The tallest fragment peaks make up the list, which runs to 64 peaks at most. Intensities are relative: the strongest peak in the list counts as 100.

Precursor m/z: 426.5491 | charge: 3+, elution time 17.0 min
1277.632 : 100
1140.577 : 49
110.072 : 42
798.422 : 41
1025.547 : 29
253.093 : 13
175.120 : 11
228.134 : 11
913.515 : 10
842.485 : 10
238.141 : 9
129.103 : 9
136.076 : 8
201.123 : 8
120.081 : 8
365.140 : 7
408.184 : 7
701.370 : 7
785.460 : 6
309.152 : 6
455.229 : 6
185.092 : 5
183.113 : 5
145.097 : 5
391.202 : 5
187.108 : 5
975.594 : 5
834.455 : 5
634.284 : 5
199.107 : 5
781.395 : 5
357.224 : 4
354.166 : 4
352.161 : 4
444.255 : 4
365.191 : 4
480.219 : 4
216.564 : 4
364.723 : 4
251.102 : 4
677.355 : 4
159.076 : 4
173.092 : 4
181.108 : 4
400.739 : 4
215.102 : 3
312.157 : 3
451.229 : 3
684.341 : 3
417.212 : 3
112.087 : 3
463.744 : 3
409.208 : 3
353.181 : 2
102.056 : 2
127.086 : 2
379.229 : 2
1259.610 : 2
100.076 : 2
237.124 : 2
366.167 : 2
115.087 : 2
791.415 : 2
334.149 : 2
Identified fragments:
175.120 → y1
238.141 → y4++
701.370 → y6
798.422 → y7
463.744 → y8++
1025.547 → y9
1140.577 → y10
253.093 → b2
352.161 → b3
480.219 → b4
684.341 → y6-NH3
781.395 → y7-NH3
391.202 → y7-NH3++
455.229 → y8-NH3++
334.149 → b3-H2O
1277.632 → p
187.108 → internal DV-CO
215.102 → internal DV
228.134 → internal VQ
102.056 → immonium E
110.072 → immonium H
112.087 → immonium R-NH3
Proposed peptide: HDVQPPEGRSR, probability 0.99
Formula: C52H84N20O18 | Monoisotopic mass: 1276.6272 Da | Precursor error: -1.4 ppm | Intensity explained: 64% | From protein: Pleckstrin homology domain-containing family B member 1 (PLEKHB1, Q9UF11) | Protein's organism: Homo sapiens | Order not shown by the fragments: P6-E7, G8-S10

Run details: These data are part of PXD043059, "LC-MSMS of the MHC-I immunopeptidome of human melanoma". Sample from Homo sapiens. The sample: extract: MHC class I immunoprecipitated peptides. No digest: the peptides were measured without adding a protease. Note that the instrument was orbitrap.